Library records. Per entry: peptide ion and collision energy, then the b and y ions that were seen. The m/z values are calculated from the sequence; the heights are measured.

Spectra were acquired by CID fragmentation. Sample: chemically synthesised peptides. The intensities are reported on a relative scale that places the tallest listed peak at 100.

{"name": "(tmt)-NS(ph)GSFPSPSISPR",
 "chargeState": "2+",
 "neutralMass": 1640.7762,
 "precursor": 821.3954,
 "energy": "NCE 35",
 "peaks": [[272.1717,8,"y2"],[344.2131,11,"b1"],[359.2037,15,"y3"],[372.2060,2,"y7 2+"],[420.7323,2,"y8 2+"],[472.2878,5,"y4"],[494.2665,2,"y9 2+"],[511.2115,14,"b2"],[559.3198,8,"y5"],[566.2933,1,"y11 2+"],[568.2330,4,"b3"],[649.7925,12,"y12 2+"],[655.2650,15,"b4"],[656.3726,42,"y6"],[743.4046,17,"y7"],[802.3334,17,"b5"],[840.4574,100,"y8"],[899.3862,3,"b6"],[986.4182,11,"b7"],[987.5258,37,"y9"],[1074.5579,11,"y10"],[1083.4709,4,"b8"],[1131.5793,76,"y11"],[1170.5029,4,"b9"],[1283.5870,14,"b10"],[1298.5776,5,"y12"],[1370.6190,4,"b11"],[1467.6719,6,"b12"]]}

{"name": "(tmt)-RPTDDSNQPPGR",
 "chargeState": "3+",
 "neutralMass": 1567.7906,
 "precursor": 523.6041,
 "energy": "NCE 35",
 "peaks": [[175.1190,8,"y1"],[213.6266,2,"y4 2+"],[232.1404,2,"y2"],[277.6559,1,"y5 2+"],[292.6895,3,"b3 2+"],[329.1932,9,"y3"],[334.6774,1,"y6 2+"],[350.2030,51,"b4 2+"],[378.1934,2,"y7 2+"],[386.2713,6,"b1"],[407.7165,100,"b5 2+"],[426.2459,38,"y4"],[435.7068,3,"y8 2+"],[451.2325,13,"b6 2+"],[483.3241,7,"b2"],[493.2203,11,"y9 2+"],[508.2539,26,"b7 2+"],[543.7441,2,"y10 2+"],[554.3045,8,"y5"],[572.2832,51,"b8 2+"],[584.3718,2,"b3"],[592.2706,7,"y11 2+"],[620.8096,6,"b9 2+"],[668.3475,5,"y6"],[669.3360,4,"b10 2+"],[697.8467,16,"b11 2+"],[699.3987,6,"b4"],[755.3795,43,"y7"],[814.4257,2,"b5"],[870.4064,14,"y8"],[1015.5006,2,"b7"],[1143.5592,1,"b8"]]}

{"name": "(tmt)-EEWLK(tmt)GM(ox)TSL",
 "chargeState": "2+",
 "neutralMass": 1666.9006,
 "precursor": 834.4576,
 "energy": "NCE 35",
 "peaks": [[359.2128,21,"b1"],[488.2554,37,"b2"],[524.2385,1,"y5"],[572.8420,51,"b5 2+"],[590.8335,2,"y8 2+"],[601.3527,18,"b6 2+"],[655.3548,2,"y9 2+"],[674.3347,44,"b3"],[725.3942,44,"b8 2+"],[768.9103,100,"b9 2+"],[787.4188,35,"b4"],[881.4964,17,"y6"],[994.5804,12,"y7"],[1144.6766,13,"b5"],[1180.6598,27,"y8"],[1201.6981,4,"b6"],[1309.7024,14,"y9"],[1449.7812,7,"b8"]]}

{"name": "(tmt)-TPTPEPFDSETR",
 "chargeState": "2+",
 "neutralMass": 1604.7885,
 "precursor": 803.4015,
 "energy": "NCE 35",
 "peaks": [[276.1666,24,"y2"],[331.2179,41,"b1"],[492.2412,67,"y4"],[529.3184,15,"b3"],[539.2460,5,"y9 2+"],[589.7698,1,"y10 2+"],[607.2682,3,"y5"],[638.2962,2,"y11 2+"],[754.3366,3,"y6"],[755.4137,46,"b5"],[851.3893,50,"y7"],[852.4664,13,"b6"],[999.5349,4,"b7"],[1077.4847,27,"y9"],[1114.5618,59,"b8"],[1178.5323,4,"y10"],[1201.5939,3,"b9"],[1275.5852,100,"y11"],[1330.6365,24,"b10"],[1431.6841,4,"b11"]]}

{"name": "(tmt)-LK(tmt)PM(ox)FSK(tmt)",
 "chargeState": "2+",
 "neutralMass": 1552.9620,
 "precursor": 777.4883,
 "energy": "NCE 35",
 "peaks": [[343.2543,7,"b1"],[376.2757,12,"y1"],[463.3078,9,"y2"],[546.3380,2,"b5 2+"],[606.3647,12,"y6 2+"],[610.3762,10,"y3"],[700.5121,100,"b2"],[757.4116,2,"y4"],[854.4644,46,"y5"],[944.6003,5,"b4"],[1091.6687,6,"b5"],[1178.7008,7,"b6"],[1211.7223,10,"y6"]]}

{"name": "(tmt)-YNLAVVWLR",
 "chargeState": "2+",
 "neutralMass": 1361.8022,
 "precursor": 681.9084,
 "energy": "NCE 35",
 "peaks": [[288.2030,3,"y2"],[393.2336,19,"b1"],[474.2823,11,"y3"],[507.2765,29,"b2"],[573.3508,14,"y4"],[620.3605,29,"b3"],[672.4191,14,"y5"],[691.3976,45,"b4"],[743.4563,33,"y6"],[790.4661,86,"b5"],[856.5403,20,"y7"],[889.5345,100,"b6"],[970.5833,48,"y8"],[1075.6138,26,"b7"],[1188.6979,17,"b8"]]}

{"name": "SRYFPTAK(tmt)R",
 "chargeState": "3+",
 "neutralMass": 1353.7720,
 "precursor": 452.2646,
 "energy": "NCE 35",
 "peaks": [[175.1190,20,"y1"],[244.1404,6,"b2"],[266.6920,2,"y2 2+"],[302.2106,3,"y3 2+"],[326.1661,4,"b5 2+"],[352.7345,3,"y4 2+"],[376.6899,4,"b6 2+"],[401.2608,36,"y5 2+"],[407.2037,4,"b3"],[412.2085,3,"b7 2+"],[474.7950,19,"y6 2+"],[532.3768,1,"y2"],[554.2722,15,"b4"],[556.3267,100,"y7 2+"],[590.8375,73,"b8 2+"],[752.3726,2,"b6"],[801.5144,2,"y5"],[823.4097,1,"b7"]]}

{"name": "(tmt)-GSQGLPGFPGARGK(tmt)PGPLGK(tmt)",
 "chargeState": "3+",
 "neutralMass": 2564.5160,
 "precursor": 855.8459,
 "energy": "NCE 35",
 "peaks": [[287.1917,2,"b1"],[374.2237,4,"b2"],[376.2757,9,"y1"],[433.2972,9,"y2"],[502.2823,10,"b3"],[546.3813,2,"y3"],[559.3038,31,"b4"],[577.8867,2,"y7 2+"],[606.3975,4,"y8 2+"],[643.4340,12,"y4"],[672.3878,57,"b5"],[677.8751,7,"b12 2+"],[684.4480,5,"y9 2+"],[700.4555,6,"y5"],[706.3858,3,"b13 2+"],[719.9666,9,"y10 2+"],[748.4773,7,"y11 2+"],[769.4406,4,"b6"],[797.5082,100,"y6"],[826.4620,14,"b7"],[870.5379,13,"y13 2+"],[885.0148,20,"b14 2+"],[899.0486,4,"y14 2+"],[933.5411,2,"b15 2+"],[947.5750,86,"y15 2+"],[962.0519,4,"b16 2+"],[973.5305,20,"b8"],[1004.1170,13,"y16 2+"],[1010.5782,3,"b17 2+"],[1032.6278,35,"y17 2+"],[1067.1202,7,"b18 2+"],[1070.5833,2,"b9"],[1095.6310,10,"b19 2+"],[1096.6571,9,"y18 2+"],[1127.6046,5,"b10"],[1140.1731,7,"y19 2+"],[1154.7661,2,"y7"],[1198.6418,5,"b11"],[1211.7876,11,"y8"],[1354.7429,2,"b12"],[1367.8887,1,"y9"],[1411.7644,1,"b13"],[1438.9258,2,"y10"],[1495.9473,2,"y11"],[1593.0001,4,"y12"],[1740.0685,4,"y13"],[1769.0222,3,"b14"],[1894.1427,2,"y15"]]}

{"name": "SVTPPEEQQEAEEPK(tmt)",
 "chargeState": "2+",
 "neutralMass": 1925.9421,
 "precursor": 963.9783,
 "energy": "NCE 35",
 "peaks": [[376.2757,1,"y1"],[473.3285,11,"y2"],[602.3711,5,"y3"],[731.4137,2,"y4"],[740.3461,2,"b7"],[771.8779,1,"y11 2+"],[802.4508,3,"y5"],[820.4043,100,"y12 2+"],[868.4047,2,"b8"],[870.9281,21,"y13 2+"],[920.4623,2,"y14 2+"],[931.4934,10,"y6"],[996.4633,2,"b9"],[1059.5520,1,"y7"],[1125.5059,2,"b10"],[1187.6106,4,"y8"],[1196.5430,2,"b11"],[1325.5856,3,"b12"],[1454.6282,6,"b13"],[1639.8013,1,"y12"]]}

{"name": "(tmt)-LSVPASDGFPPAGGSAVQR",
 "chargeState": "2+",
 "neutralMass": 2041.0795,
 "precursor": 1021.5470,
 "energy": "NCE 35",
 "peaks": [[343.2543,10,"b1"],[402.2459,4,"y3"],[430.2863,30,"b2"],[529.3547,43,"b3"],[626.4075,2,"b4"],[674.3580,6,"y7"],[697.4446,6,"b5"],[745.3951,1,"y8"],[757.3734,2,"y16 2+"],[784.4766,5,"b6"],[842.4479,7,"y9"],[899.5035,88,"b7"],[939.5007,53,"y10"],[956.5250,7,"b8"],[1086.5691,4,"y11"],[1103.5934,39,"b9"],[1143.5906,100,"y12"],[1200.6462,2,"b10"],[1258.6174,5,"y13"],[1345.6495,6,"y14"],[1368.7361,3,"b12"],[1416.6866,3,"y15"],[1425.7576,1,"b13"],[1513.7394,75,"y16"],[1569.8110,1,"b15"],[1612.8077,4,"y17"],[1699.8398,11,"y18"],[1739.9166,1,"b17"],[1867.9751,3,"b18"]]}

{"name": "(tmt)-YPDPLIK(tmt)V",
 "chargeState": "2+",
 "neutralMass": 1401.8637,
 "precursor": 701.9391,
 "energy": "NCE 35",
 "peaks": [[393.2336,27,"b1"],[475.3441,8,"y2"],[588.4282,4,"y3"],[605.3132,95,"b3"],[643.3997,15,"b7 2+"],[798.5651,100,"y5"],[815.4501,2,"b5"],[913.5920,1,"y6"],[928.5341,3,"b6"],[1010.6448,37,"y7"]]}

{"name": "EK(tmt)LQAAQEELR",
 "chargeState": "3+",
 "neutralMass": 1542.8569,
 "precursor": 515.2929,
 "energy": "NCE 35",
 "peaks": [[175.1190,20,"y1"],[244.1575,1,"b2 2+"],[288.2030,22,"y2"],[300.6996,8,"b3 2+"],[337.6770,17,"y5 2+"],[364.7289,28,"b4 2+"],[373.1956,18,"y6 2+"],[400.2474,43,"b5 2+"],[408.7141,20,"y7 2+"],[417.2456,30,"y3"],[435.7660,53,"b6 2+"],[472.7434,37,"y8 2+"],[487.3078,91,"b2"],[499.7953,54,"b7 2+"],[529.2855,20,"y9 2+"],[546.2882,71,"y4"],[564.3165,7,"b8 2+"],[600.3918,44,"b3"],[628.8378,18,"b9 2+"],[674.3468,100,"y5"],[685.3799,30,"b10 2+"],[728.4504,21,"b4"],[745.3839,87,"y6"],[799.4875,13,"b5"],[816.4210,94,"y7"],[870.5247,6,"b6"],[944.4796,6,"y8"]]}

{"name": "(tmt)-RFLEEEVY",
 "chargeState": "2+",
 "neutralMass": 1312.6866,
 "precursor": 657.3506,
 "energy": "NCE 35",
 "peaks": [[281.1496,3,"y2"],[386.2713,5,"b1"],[388.2368,17,"b4 2+"],[452.7581,13,"b5 2+"],[517.2794,85,"b6 2+"],[533.3397,1,"b2"],[539.2347,2,"y4"],[566.8137,100,"b7 2+"],[646.4238,2,"b3"],[775.4664,5,"b4"],[904.5090,3,"b5"],[1033.5516,16,"b6"],[1132.6200,9,"b7"]]}